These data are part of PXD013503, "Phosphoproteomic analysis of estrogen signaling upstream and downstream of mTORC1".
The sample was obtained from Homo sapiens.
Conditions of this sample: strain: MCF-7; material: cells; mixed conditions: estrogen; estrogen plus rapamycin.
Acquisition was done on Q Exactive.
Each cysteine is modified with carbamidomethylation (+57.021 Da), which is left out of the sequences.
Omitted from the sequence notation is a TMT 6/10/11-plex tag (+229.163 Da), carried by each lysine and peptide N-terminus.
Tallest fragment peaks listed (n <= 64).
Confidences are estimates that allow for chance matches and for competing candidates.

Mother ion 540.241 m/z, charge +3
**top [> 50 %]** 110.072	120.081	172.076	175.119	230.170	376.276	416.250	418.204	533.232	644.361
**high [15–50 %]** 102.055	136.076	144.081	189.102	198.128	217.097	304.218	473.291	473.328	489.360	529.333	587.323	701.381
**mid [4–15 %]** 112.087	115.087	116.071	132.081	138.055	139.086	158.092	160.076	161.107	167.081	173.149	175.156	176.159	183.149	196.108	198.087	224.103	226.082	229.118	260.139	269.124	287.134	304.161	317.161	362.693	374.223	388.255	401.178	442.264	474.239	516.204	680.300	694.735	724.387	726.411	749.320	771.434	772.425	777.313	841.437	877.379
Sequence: WLDGAS[Phospho]FDNER (0.99)
Monoisotopic mass: 1617.7027 Da; Matched intensity: 51%; Protein match: E3 ubiquitin-protein ligase UBR5 (UBR5, O95071); Protein's organism: Homo sapiens; Neutral mass: 1617.701 Da; Order taken from the database: none
Annotated peaks: 230.170 [whole tag], 120.081 [Imm-F], 533.232 [y4], 418.204 [y3], 175.119 [y1], 416.250 [b1], 644.361 [b3], 529.333 [b2], 701.381 [b4], 102.055 [Imm-E], 304.161 [y2], 388.255 [a1], 158.092 [y1-17], 401.178 [y3-17], 680.300 [y5], 112.087 [Imm-R-17], 749.320 [y6-98], 287.134 [y2-17], 877.379 [y8-98], 516.204 [y4-17], 772.425 [b5], 229.118 [internal LD], 841.437 [b6-98]